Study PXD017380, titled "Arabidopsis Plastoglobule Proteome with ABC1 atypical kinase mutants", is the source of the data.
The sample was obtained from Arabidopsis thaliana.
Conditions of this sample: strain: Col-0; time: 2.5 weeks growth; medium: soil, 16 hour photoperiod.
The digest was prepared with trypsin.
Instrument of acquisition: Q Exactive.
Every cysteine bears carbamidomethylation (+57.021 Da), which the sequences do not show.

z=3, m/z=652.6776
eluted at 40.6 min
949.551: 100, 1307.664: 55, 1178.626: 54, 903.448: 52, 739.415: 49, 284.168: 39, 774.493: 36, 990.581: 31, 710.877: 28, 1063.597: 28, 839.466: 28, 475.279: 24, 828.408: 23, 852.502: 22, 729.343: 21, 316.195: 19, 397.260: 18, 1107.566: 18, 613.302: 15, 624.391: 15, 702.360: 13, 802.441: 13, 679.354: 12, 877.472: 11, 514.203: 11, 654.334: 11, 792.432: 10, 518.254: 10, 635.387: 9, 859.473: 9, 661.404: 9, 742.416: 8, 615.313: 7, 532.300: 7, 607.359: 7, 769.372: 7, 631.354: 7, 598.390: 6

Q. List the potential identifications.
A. AYTSLLEDNPLDQVIHK, probability 0.99

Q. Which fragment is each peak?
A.
ion	m/z
y8	949.551
y11	1307.664
y10	1178.626
y6	739.415
y2	284.168
y12^2	710.877
y9	1063.597
y8^2	475.279
y7	852.502
y3	397.260
y5	624.391
y12-NH3^2	702.360
y11^2	654.334
b5-H2O	518.254
y9^2	532.300
y5-NH3	607.359
b6-H2O	631.354

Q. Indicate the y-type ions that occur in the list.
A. y2, y3, y5, y6, y7, y8, y9, y10, y11 and y12.

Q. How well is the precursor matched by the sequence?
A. Calculated m/z 652.6739 implies an error of +5.6 ppm.